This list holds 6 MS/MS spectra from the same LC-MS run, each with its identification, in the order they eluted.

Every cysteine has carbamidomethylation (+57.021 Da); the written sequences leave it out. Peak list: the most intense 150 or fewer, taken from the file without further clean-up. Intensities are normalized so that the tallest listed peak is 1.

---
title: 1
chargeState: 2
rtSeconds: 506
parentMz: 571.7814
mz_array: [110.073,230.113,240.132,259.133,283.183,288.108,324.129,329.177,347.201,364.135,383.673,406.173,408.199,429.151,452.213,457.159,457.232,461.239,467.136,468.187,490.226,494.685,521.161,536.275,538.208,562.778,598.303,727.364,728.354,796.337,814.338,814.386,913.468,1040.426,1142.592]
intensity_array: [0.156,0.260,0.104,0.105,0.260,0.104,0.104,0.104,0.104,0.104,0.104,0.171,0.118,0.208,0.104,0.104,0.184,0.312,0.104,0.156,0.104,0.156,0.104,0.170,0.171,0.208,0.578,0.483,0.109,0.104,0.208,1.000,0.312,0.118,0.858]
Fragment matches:
mz,ion
347.201,y3
461.239,y4
598.303,y5
727.364,y6
814.386,y7
913.468,y8
457.232,y8^2
536.275,y10^2
230.113,b3
329.177,b4
796.337,b8
259.133,y2-NH3
562.778,prec-H2O^2
468.187,int(SEHN)
110.073,imm H
Top hit: AGTVSEHNATR (confidence 99%)
Precursor error: +0.6 ppm; Residues whose order the peaks leave open: G2-T3, A9-R11

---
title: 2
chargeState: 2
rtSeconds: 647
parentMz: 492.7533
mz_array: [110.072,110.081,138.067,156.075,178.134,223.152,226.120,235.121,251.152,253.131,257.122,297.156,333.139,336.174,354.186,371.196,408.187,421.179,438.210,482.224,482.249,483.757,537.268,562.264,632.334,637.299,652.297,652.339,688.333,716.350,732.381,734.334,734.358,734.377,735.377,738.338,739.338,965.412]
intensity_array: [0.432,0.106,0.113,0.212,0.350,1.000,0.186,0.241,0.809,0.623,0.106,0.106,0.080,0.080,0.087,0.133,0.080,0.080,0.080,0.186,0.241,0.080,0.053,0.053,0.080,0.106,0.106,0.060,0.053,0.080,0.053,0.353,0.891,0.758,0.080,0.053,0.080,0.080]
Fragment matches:
mz,ion
156.075,y1
253.131,y2
438.210,y4
637.299,y7
734.358,y8
251.152,b2
732.381,b8
138.067,y1-H2O
235.121,y2-H2O
421.179,y4-NH3
223.152,a2
483.757,prec-H2O^2
226.120,int(QP)
257.122,int(AGQ)
297.156,int(PGAA)
110.072,imm H
Top hit: HIPGAAGQPH (confidence 99%)
Precursor error: -1.7 ppm; Residues whose order the peaks leave open: H1-I2, G4-A6, G7-Q8

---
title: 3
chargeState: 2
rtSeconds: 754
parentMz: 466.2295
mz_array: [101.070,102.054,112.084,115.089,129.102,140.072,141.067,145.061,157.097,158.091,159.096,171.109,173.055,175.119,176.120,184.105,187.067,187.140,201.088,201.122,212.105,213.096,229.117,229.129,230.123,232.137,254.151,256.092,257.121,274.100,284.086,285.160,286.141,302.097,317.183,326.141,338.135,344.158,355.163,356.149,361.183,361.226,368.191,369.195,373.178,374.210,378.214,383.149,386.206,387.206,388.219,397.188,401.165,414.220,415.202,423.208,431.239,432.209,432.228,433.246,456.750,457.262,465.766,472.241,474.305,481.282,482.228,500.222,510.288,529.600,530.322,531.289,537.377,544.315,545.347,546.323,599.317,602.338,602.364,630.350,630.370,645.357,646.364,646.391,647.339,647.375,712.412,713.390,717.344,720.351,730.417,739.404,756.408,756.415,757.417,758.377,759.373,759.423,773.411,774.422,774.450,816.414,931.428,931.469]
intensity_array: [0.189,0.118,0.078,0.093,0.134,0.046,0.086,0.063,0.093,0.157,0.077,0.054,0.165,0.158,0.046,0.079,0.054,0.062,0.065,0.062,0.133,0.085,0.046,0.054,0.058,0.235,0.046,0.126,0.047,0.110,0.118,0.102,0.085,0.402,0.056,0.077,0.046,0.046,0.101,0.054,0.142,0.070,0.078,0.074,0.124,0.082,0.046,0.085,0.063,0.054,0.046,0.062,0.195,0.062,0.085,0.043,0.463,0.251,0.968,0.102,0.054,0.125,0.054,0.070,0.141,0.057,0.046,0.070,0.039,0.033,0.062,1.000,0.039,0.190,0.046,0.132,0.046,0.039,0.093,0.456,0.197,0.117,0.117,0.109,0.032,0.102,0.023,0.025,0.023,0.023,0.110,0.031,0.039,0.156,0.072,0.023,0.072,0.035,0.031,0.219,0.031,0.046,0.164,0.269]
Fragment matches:
mz,ion
175.119,y1
232.137,y2
361.183,y3
432.228,y4
531.289,y5
630.350,y6
816.414,y8
173.055,b2
302.097,b3
401.165,b4
500.222,b5
158.091,y1-NH3
344.158,y3-NH3
414.220,y4-H2O
415.202,y4-NH3
284.086,b3-H2O
383.149,b4-H2O
482.228,b5-H2O
145.061,a2
274.100,a3
472.241,a5
171.109,int(VA)
187.067,int(GE)
201.088,int(AE)
201.122,int(EV-CO)
229.117,int(EV)
286.141,int(GEV)
102.054,imm E
112.084,imm R-NH3
176.120,y1 iso1
Top hit: N(deam)GEVVAEGR (confidence 90%)
Precursor error: +4.0 ppm; Residues whose order the peaks leave open: none

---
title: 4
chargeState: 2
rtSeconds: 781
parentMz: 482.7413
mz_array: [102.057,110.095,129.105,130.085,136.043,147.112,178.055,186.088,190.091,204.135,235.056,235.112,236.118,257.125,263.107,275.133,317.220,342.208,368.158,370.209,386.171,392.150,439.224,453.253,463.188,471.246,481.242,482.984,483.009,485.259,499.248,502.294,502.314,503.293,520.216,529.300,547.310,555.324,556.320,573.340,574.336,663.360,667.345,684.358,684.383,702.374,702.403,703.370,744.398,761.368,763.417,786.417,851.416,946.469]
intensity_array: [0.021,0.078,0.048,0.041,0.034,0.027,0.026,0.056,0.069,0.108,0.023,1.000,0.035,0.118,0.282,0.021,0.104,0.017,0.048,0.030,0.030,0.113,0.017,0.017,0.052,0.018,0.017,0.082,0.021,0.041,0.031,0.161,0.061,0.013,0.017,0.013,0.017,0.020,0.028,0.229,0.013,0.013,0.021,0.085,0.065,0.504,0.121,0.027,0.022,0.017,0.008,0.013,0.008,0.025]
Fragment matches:
mz,ion
147.112,y1
204.135,y2
317.220,y3
502.294,y5
573.340,y6
702.374,y7
263.107,b2
392.150,b3
463.188,b4
520.216,b5
761.368,b7
129.105,y1-H2O
130.085,y1-NH3
556.320,y6-NH3
684.358,y7-H2O
136.043,a1
235.112,a2
186.088,int(GQ)
257.125,int(AGQ)
370.209,int(AGQL)
386.171,int(EAGQ)
102.057,imm E
236.118,a2 iso1
503.293,y5 iso1
574.336,y6 iso1
703.370,y7 iso1
Top hit: M(diox)VEAGQLGK (confidence 85%)
Precursor error: -1.5 ppm; Residues whose order the peaks leave open: M1-V2

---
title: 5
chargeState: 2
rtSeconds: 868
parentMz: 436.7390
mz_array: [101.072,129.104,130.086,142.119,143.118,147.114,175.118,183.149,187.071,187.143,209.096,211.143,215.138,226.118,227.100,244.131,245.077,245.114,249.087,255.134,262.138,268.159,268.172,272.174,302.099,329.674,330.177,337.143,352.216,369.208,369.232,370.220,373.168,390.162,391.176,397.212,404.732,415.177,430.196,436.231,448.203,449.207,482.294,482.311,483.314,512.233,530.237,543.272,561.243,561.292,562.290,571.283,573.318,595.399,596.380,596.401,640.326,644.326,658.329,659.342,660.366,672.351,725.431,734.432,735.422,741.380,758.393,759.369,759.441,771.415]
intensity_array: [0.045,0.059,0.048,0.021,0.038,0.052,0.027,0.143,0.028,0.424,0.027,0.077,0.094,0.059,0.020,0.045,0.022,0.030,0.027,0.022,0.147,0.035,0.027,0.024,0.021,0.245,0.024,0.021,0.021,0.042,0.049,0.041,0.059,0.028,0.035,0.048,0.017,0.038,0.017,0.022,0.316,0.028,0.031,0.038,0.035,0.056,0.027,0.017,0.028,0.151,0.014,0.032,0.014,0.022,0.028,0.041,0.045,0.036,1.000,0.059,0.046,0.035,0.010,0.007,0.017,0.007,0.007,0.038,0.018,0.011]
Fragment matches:
mz,ion
147.114,y1
262.138,y2
391.176,y3
448.203,y4
561.292,y5
658.329,y6
329.674,y6^2
771.415,y7
215.138,b2
482.294,b5
129.104,y1-H2O
130.086,y1-NH3
244.131,y2-H2O
245.114,y2-NH3
373.168,y3-H2O
430.196,y4-H2O
543.272,y5-H2O
640.326,y6-H2O
187.143,a2
183.149,int(LP-CO)
187.071,int(GE)
211.143,int(LP)
245.077,int(ED)
268.159,int(PIG)
302.099,int(GED)
397.212,int(PIGE)
415.177,int(IGED)
512.233,int(PIGED)
330.177,y6^2 iso1
449.207,y4 iso1
562.290,y5 iso1
659.342,y6 iso1
Top hit: TLPIGEDK (confidence 99%)
Precursor error: -1.9 ppm; Residues whose order the peaks leave open: none

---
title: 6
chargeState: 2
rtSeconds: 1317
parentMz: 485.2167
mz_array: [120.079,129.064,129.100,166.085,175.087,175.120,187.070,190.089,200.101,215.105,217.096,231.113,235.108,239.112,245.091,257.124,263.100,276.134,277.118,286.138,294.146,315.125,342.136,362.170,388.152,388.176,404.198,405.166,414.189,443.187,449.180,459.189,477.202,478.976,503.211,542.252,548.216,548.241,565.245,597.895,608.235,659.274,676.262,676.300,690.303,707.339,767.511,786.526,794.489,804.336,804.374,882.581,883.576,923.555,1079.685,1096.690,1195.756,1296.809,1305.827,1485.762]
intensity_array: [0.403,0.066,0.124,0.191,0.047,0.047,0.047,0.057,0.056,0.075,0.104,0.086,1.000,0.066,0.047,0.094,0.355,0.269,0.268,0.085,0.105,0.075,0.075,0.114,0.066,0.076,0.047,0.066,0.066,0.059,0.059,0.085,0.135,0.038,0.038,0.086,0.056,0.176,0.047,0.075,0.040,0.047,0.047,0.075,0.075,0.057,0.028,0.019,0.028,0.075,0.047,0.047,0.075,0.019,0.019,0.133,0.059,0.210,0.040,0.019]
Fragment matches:
mz,ion
166.085,y1
294.146,y2
707.339,y6
263.100,b2
362.170,b3
477.202,b4
548.241,b5
676.300,b6
804.336,b7
276.134,y2-H2O
277.118,y2-NH3
404.198,y3-H2O
405.166,y3-NH3
690.303,y6-NH3
245.091,b2-H2O
459.189,b4-H2O
659.274,b6-NH3
235.108,a2
187.070,int(DA)
200.101,int(AQ)
215.105,int(VD)
257.124,int(QQ)
286.138,int(VDA)
443.187,int(DAQQ)
120.079,imm F
Top hit: DFVDAQQF (confidence 99%)
Precursor error: -5.3 ppm; Residues whose order the peaks leave open: D1-F2

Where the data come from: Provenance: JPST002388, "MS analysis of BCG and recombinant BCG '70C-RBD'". Sample conditions: organism: Mycobacterium bovis BCG; medium: Sauton medium; extract: SDS-PAGE gel band, in-gel trypsin digest. The digest was prepared with trypsin. Acquisition was done on TripleTOF 5600.